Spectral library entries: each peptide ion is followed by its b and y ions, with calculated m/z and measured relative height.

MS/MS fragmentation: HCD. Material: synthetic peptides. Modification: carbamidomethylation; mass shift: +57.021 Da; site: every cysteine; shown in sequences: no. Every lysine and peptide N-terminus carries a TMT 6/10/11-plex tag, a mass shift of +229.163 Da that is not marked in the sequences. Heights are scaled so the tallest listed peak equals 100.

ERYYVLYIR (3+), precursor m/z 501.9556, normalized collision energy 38
	175.1190(100) "y1"
	258.1606(48) "b2++"
	282.6788(3) "y4++"
	288.2030(15) "y2"
	339.6923(6) "b3++"
	359.2128(10) "b1"
	421.2239(19) "b4++"
	451.2664(51) "y3"
	470.7581(45) "b5++"
	527.3002(96) "b6++"
	564.3504(79) "y4"
	573.3269(16) "y8++"
	608.8318(61) "b7++"
	663.4188(37) "y5"
	665.3738(13) "b8++"
	826.4822(16) "y6"
	841.4406(3) "b4"
	940.5090(9) "b5"
	989.5455(12) "y7"
	1053.5930(10) "b6"
	1216.6564(4) "b7"

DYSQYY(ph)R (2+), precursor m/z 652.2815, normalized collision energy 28
	175.1190(64) "y1"
	345.1971(100) "b1"
	418.1486(8) "y2"
	508.2605(26) "b2"
	581.2119(6) "y3"
	595.2925(16) "b3"
	723.3511(23) "b4"
	886.4144(19) "b5"
	959.3658(31) "y6"
	1129.4441(19) "b6"

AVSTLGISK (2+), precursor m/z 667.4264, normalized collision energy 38
	301.2073(100) "b1"
	376.2757(54) "y1"
	400.2757(50) "b2"
	463.3078(58) "y2"
	487.3078(35) "b3"
	576.3918(15) "y3"
	588.3555(41) "b4"
	633.4133(64) "y4"
	701.4395(31) "b5"
	746.4974(29) "y5"
	758.4610(28) "b6"
	847.5450(17) "y6"
	871.5450(17) "b7"
	934.5771(36) "y7"
	958.5771(10) "b8"
	1033.6455(27) "y8"

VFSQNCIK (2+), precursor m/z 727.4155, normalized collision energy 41
	329.2386(100) "b1"
	376.2757(77) "y1"
	476.3070(42) "b2"
	489.3598(26) "y2"
	563.3391(28) "b3"
	649.3904(26) "y3"
	691.3976(22) "b4"
	763.4333(24) "y4"
	805.4406(27) "b5"
	891.4919(8) "y5"
	965.4712(17) "b6"
	978.5240(17) "y6"
	1078.5553(5) "b7"
	1125.5924(18) "y7"

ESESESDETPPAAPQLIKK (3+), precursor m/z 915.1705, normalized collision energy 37
	359.2128(25) "b1"
	367.2704(3) "y2++"
	376.2757(32) "y1"
	423.8125(5) "y3++"
	446.2448(13) "b2"
	480.3545(9) "y4++"
	544.3838(3) "y5++"
	575.2874(37) "b3"
	592.9102(100) "y6++"
	628.4288(26) "y7++"
	662.3195(20) "b4"
	663.9473(3) "y8++"
	712.4737(21) "y9++"
	733.5336(35) "y2"
	761.0001(70) "y10++"
	791.3621(33) "b5"
	811.5239(4) "y11++"
	846.6177(20) "y3"
	878.3940(16) "b6"
	959.7018(11) "y4"
	993.4210(54) "b7"
	1087.7604(5) "y5"
	1122.4636(36) "b8"
	1184.8131(51) "y6"
	1223.5112(43) "b9"
	1255.8502(9) "y7"
	1326.8873(4) "y8"
	1423.9401(8) "y9"
	1520.9928(4) "y10"
	1559.6910(2) "b13"

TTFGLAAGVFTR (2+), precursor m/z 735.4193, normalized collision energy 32
	175.1190(75) "y1"
	276.1666(11) "y2"
	331.2179(73) "b1"
	423.2350(10) "y3"
	432.2656(51) "b2"
	446.2560(22) "y9++"
	579.3250(54) "y5"
	636.3555(37) "b4"
	650.3621(24) "y6"
	721.3992(51) "y7"
	749.4395(62) "b5"
	820.4766(52) "b6"
	834.4832(18) "y8"
	891.5047(100) "y9"
	948.5352(79) "b8"
	1038.5731(54) "y10"
	1047.6036(57) "b9"
	1139.6207(86) "y11"
	1194.6720(22) "b10"
	1295.7197(27) "b11"

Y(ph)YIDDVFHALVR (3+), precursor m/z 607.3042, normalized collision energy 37
	175.1190(33) "y1"
	274.1874(8) "y2"
	298.1874(75) "y5++"
	371.7216(20) "y6++"
	387.2714(25) "y3"
	421.2558(9) "y7++"
	458.3085(100) "y4"
	473.1999(27) "b1"
	478.7693(4) "y8++"
	536.2827(1) "y9++"
	595.3674(82) "y5"
	636.2632(37) "b2"
	681.8021(5) "b8++"
	717.3206(4) "b9++"
	742.4359(45) "y6"
	749.3473(23) "b3"
	773.8627(1) "b10++"
	841.5043(6) "y7"
	864.3742(26) "b4"
	956.5312(5) "y8"
	979.4011(92) "b5"
	1071.5582(6) "y9"
	1078.4696(21) "b6"
	1184.6422(1) "y10"
	1225.5380(10) "b7"
	1347.7056(1) "y11"

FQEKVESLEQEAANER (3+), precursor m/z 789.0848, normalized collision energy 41
	175.1190(100) "y1"
	304.1616(17) "y2"
	377.2386(52) "b1"
	418.2045(14) "y3"
	489.2416(20) "y4"
	496.3025(56) "b4++"
	505.2972(36) "b2"
	545.8367(27) "b5++"
	560.2787(65) "y5"
	610.3580(59) "b6++"
	634.3398(42) "b3"
	653.8740(54) "b7++"
	689.3213(19) "y6"
	710.4160(30) "b8++"
	774.9373(45) "b9++"
	817.3799(35) "y7"
	838.9666(26) "b10++"
	866.4574(8) "y13++"
	903.4879(15) "b11++"
	930.9786(6) "y14++"
	939.0065(6) "b12++"
	946.4225(18) "y8"
	974.5250(3) "b13++"
	991.5977(4) "b4"
	995.0079(5) "y15++"
	1059.5065(9) "y9"
	1146.5386(24) "y10"
	1219.7087(3) "b6"
	1275.5812(12) "y11"
	1374.6495(9) "y12"

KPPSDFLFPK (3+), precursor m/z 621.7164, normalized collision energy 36
	237.1679(11) "y2++"
	294.2177(12) "b1++"
	310.7021(2) "y3++"
	342.7441(3) "b2++"
	376.2757(16) "y1"
	434.7865(5) "b4++"
	473.3285(88) "y2"
	492.2999(100) "b5++"
	565.8342(41) "b6++"
	587.4281(28) "b1"
	620.3969(27) "y3"
	622.3762(85) "b7++"
	638.8606(23) "y9++"
	695.9104(19) "b8++"
	733.4810(7) "y4"
	880.5494(16) "y5"
	983.5926(6) "b5"
	995.5764(2) "y6"
	1082.6084(2) "y7"
	1130.6610(5) "b6"
	1179.6611(3) "y8"
	1243.7451(6) "b7"
	1276.7139(13) "y9"
	1390.8135(6) "b8"

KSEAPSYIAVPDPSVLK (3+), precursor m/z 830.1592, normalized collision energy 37
	376.2757(30) "y1"
	386.7601(14) "y5++"
	402.2550(11) "b3++"
	437.7736(14) "b4++"
	486.2999(6) "b5++"
	489.3598(32) "y2"
	492.8000(2) "y7++"
	529.8160(51) "b6++"
	587.4281(5) "b1"
	588.4282(11) "y3"
	611.3476(100) "b7++"
	667.8896(60) "b8++"
	675.4603(10) "y4"
	703.4082(50) "b9++"
	752.9424(2) "b10++"
	772.5130(56) "y5"
	803.5027(6) "b3"
	874.5399(9) "b4"
	887.5400(4) "y6"
	984.5927(22) "y7"
	1058.6246(3) "b6"
	1083.6611(1) "y8"
	1154.6982(1) "y9"
	1221.6880(6) "b7"
	1334.7720(3) "b8"
	1405.8091(5) "b9"
	1504.8776(2) "b10"

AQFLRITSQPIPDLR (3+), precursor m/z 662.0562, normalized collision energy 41
	175.1190(20) "y1"
	288.2030(100) "y2"
	301.2073(4) "b1"
	423.2634(3) "b5++"
	429.2659(5) "b2"
	500.2827(3) "y4"
	573.8453(2) "b8++"
	576.3343(5) "b3"
	637.8746(10) "b9++"
	686.4009(5) "b10++"
	689.4184(2) "b4"
	710.4196(4) "y6"
	742.9430(2) "b11++"
	848.9828(3) "b13++"

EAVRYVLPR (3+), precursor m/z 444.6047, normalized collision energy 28
	175.1190(38) "y1"
	272.1717(25) "y2"
	343.2133(100) "b4++"
	359.2128(25) "b1"
	385.2558(38) "y3"
	430.2499(50) "b2"
	474.2792(38) "b6++"
	484.3242(38) "y4"
	487.3007(38) "y8++"
	529.3184(25) "b3"
	530.8213(100) "b7++"
	579.3477(12) "b8++"
	647.3875(38) "y5"

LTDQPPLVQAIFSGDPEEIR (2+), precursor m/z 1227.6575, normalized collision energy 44
	175.1190(22) "y1"
	288.2030(30) "y2"
	343.2543(21) "b1"
	417.2456(10) "y3"
	444.3019(8) "b2"
	559.3289(70) "b3"
	643.3409(100) "y5"
	687.3875(21) "b4"
	784.4402(5) "b5"
	902.4214(2) "y8"
	994.5771(4) "b7"
	1049.4899(2) "y9"
	1093.6455(2) "b8"
	1162.5739(1) "y10"
	1221.7041(1) "b9"
	1233.6110(1) "y11"
	1361.6696(1) "y12"
	1767.9276(1) "y16"

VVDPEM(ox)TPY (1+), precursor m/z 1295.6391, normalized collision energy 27
	279.1339(2) "y2"
	329.2386(9) "b1"
	380.1816(1) "y3"
	428.3070(13) "b2"
	527.2170(2) "y4"
	543.3340(100) "b3"
	640.3867(2) "b4"
	753.3124(9) "y6"
	769.4293(10) "b5"
	916.4647(8) "b6"
	1017.5124(16) "b7"